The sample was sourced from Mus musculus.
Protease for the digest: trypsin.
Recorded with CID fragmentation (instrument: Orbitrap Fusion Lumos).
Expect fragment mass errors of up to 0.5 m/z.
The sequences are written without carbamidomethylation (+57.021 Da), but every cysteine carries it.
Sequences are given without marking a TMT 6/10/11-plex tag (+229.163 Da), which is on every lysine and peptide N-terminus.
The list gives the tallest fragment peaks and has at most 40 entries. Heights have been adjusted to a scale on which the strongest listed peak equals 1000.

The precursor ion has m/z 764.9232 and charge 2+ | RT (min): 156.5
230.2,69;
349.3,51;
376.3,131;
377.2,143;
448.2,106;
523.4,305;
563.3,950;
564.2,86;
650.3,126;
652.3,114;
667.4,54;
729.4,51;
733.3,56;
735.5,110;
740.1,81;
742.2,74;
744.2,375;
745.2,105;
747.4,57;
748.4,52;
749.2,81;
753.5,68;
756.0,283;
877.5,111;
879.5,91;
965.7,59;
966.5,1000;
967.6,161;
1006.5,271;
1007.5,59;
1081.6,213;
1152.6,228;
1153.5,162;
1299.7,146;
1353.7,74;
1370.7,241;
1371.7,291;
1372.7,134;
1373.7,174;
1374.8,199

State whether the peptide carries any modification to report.
No modifications to list.

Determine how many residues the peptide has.
It has 9 residues.

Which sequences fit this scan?
FADSLNEFK
How sure: confident, 99%

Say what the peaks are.
349.3 is a1+, 376.3 is y1+, 377.2 is b1+, 448.2 is b2+, 523.4 is y2+, 563.3 is b3+, 564.2 is b3+ isotope, 650.3 is b4+, 652.3 is y3+, 756.0 is parent-H2O++, 877.5 is b6+, 879.5 is y5+, 966.5 is y6+, 967.6 is y6+ isotope, 1006.5 is b7+, 1007.5 is b7+ isotope, 1081.6 is y7+, 1152.6 is y8+

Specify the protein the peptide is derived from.
Rho GTPase-activating protein 26 (Arhgap26, Q6ZQ82), residues 60 to 68.

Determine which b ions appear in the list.
b1, b2, b3, b4, b6 and b7.